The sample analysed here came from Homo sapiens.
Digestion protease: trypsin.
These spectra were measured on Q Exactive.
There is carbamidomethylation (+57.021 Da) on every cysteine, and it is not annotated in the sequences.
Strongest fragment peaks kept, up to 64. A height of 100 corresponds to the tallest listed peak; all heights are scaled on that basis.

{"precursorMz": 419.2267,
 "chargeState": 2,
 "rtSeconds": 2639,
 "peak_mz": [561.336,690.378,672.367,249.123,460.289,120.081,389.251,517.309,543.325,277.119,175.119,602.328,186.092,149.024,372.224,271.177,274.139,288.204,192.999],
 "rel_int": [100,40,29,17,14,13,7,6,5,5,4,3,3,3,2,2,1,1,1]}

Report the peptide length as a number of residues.
7 residues long.

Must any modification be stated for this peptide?
No modifications to list.

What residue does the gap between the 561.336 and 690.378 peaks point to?
Delta = 129.042; match: glutamate (E) (residue mass 129.043).

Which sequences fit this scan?
FETATLR, confident

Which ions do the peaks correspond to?
120.081 (imm. F) | 175.119 (y1) | 249.123 (a2) | 271.177 (y2-17) | 274.139 (internal-TAT) | 277.119 (b2) | 288.204 (y2) | 372.224 (y3-17) | 389.251 (y3) | 460.289 (y4) | 543.325 (y5-18) | 561.336 (y5) | 672.367 (y6-18) | 690.378 (y6)

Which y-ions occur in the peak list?
y1, y2, y3, y4, y5 and y6.